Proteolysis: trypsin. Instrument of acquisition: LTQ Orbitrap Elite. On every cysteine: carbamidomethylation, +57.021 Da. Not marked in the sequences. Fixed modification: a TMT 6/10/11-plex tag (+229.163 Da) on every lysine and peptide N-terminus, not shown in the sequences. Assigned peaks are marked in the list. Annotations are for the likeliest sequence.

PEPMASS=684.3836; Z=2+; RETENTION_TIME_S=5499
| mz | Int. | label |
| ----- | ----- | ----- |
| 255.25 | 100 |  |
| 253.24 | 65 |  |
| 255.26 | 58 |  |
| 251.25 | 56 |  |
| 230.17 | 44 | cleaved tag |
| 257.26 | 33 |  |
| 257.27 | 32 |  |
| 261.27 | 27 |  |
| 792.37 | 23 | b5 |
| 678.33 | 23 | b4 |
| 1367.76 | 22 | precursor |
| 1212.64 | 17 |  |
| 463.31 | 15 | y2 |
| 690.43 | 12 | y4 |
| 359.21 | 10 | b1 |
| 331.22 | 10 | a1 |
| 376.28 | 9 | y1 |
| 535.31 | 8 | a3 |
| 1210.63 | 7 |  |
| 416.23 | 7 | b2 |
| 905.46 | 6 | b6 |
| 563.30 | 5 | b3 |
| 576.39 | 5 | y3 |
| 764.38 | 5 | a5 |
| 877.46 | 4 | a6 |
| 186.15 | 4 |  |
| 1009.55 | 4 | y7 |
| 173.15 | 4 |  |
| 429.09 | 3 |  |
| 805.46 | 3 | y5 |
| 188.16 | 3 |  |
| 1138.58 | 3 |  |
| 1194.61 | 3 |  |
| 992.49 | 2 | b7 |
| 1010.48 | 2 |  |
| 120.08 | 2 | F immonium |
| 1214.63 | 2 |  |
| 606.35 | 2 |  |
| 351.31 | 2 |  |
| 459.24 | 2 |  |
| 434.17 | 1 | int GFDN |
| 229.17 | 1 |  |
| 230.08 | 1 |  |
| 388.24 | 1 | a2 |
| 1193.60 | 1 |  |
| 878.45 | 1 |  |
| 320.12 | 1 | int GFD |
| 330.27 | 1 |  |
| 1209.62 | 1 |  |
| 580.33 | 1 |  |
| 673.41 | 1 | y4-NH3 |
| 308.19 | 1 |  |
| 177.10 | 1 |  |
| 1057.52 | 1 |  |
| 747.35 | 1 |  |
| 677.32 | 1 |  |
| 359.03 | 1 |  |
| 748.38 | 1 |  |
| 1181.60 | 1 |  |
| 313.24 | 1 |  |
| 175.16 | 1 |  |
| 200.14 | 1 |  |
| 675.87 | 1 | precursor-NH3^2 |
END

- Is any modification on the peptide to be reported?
  No, there is none to report.

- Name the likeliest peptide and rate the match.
  EGFDNISK - 0.99

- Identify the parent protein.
  60 kDa heat shock protein, mitochondrial (A0A3Q2DP15), residues 126 to 133; number of other genes with the same peptide: 1.

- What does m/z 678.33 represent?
  Peak m/z 678.33 -> b4: the first 4 residues (EGFD), charge 1+.

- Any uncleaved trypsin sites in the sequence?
  Zero missed sites.

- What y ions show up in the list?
  y1, y2, y3, y4, y5 and y7.